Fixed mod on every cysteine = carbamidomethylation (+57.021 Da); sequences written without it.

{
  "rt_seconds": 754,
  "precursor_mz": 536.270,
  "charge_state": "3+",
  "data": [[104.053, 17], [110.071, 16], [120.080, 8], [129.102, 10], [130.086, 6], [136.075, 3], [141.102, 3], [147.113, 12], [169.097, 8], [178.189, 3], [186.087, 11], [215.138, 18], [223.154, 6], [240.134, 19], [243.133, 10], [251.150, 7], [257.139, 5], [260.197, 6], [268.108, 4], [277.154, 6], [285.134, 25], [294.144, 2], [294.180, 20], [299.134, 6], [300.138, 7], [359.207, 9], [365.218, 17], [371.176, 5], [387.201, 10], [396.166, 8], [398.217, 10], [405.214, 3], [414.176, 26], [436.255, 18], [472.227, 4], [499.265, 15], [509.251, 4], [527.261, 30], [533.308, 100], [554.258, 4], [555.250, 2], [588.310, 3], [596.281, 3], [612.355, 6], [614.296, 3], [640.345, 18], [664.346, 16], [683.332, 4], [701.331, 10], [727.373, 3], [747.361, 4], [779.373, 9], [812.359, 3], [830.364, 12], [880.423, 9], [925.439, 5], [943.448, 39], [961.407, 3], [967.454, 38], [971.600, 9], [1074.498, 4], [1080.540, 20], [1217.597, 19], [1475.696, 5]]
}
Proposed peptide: IEFHISTDMPAAFK (confidence 0.99)
Mods: none | Calculated monoisotopic mass: 1605.7861 Da | Share of listed intensity explained: 86% | Backbone bonds with an ion: 13 of 13 | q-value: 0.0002 | Stretches of unproven order: none
Explained peaks:
m/z 147.113: y1
m/z 294.180: y2
m/z 365.218: y3
m/z 436.255: y4
m/z 533.308: y5
m/z 664.346: y6
m/z 779.373: y7
m/z 880.423: y8
m/z 967.454: y9
m/z 1080.540: y10
m/z 1217.597: y11
m/z 747.361: y13++
m/z 243.133: b2
m/z 527.261: b4
m/z 640.345: b5
m/z 727.373: b6
m/z 943.448: b8
m/z 472.227: b8++
m/z 1074.498: b9
m/z 129.102: y1-H2O
m/z 130.086: y1-NH3
m/z 277.154: y2-NH3
m/z 1475.696: y13-H2O
m/z 509.251: b4-H2O
m/z 925.439: b8-H2O
m/z 215.138: a2
m/z 499.265: a4
m/z 141.102: int. PA-CO
m/z 169.097: int. PA
m/z 223.154: int. HI-CO
m/z 240.134: int. PAA
m/z 251.150: int. HI
m/z 257.139: int. FH-CO
m/z 285.134: int. FH
m/z 300.138: int. MPA
m/z 371.176: int. MPAA
m/z 387.201: int. PAAF
m/z 396.166: int. EFH-H2O
m/z 398.217: int. FHI
m/z 414.176: int. EFH
m/z 104.053: immonium M
m/z 110.071: immonium H
m/z 120.080: immonium F

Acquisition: Proteolysis was carried out with trypsin. Mass spectrometer used: Orbitrap Fusion Lumos.